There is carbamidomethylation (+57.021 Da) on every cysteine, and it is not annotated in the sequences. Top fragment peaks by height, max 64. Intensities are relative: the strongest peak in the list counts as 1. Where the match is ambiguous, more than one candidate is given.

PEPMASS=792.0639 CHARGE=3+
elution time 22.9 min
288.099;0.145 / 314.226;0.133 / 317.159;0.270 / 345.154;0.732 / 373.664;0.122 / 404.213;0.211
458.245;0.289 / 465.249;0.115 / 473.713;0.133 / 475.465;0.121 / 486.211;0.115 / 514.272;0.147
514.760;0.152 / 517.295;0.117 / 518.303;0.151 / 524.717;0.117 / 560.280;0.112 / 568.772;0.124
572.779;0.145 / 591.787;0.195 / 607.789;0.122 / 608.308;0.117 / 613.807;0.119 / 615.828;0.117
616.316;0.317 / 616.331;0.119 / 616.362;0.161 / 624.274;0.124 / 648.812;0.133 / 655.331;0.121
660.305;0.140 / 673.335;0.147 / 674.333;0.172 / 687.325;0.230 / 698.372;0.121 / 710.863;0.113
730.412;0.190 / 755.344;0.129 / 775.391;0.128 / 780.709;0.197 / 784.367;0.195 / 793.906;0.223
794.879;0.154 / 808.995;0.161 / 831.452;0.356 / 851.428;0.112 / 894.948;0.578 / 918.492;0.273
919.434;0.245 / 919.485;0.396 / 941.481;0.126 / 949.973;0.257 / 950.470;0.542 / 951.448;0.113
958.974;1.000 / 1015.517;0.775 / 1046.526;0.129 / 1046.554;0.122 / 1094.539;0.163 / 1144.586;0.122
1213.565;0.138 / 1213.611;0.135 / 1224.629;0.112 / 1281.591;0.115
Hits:
1) (+26.02)-NGFIQSLKDDPSQSTNVLGEAK, probability 85%
Monoisotopic mass: 2373.1812 Da
Error: -4.8 ppm
Share of listed intensity explained: 54%
Cleavages seen: 13 of 21
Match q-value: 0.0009
Source protein: Immunoglobulin G-binding protein A (spa, P38507)
Residues: 123-144
Species: Staphylococcus aureus
Fragment annotation: [(317.159, "a3"), (345.154, "b3"), (404.213, "y4"), (458.245, "b4"), (514.760, "y10-H2O++"), (517.295, "y5"), (572.779, "b10++"), (615.828, "y12++"), (616.331, "y12++ 13C"), (616.362, "y6"), (655.331, "b6-H2O"), (673.335, "b6"), (730.412, "y7"), (794.879, "y15++"), (831.452, "y8"), (851.428, "y16++"), (894.948, "y17++"), (918.492, "y9"), (949.973, "y18-H2O++"), (950.470, "y18-NH3++"), (958.974, "y18++"), (1015.517, "y19++"), (1046.554, "y10"), (1144.586, "b10"), (1213.611, "y12-NH3")]

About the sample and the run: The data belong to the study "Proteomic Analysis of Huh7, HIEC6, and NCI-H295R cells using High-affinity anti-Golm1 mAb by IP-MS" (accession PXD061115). The sample was prepared from Homo sapiens. Sample conditions: strain: HIEC-6; treatment: anti-Golm1 (GP73) antibody pull-down; extract: immunoprecipitation. Proteolysis was carried out with trypsin. Instrument: Bruker Daltonics timsTOF series.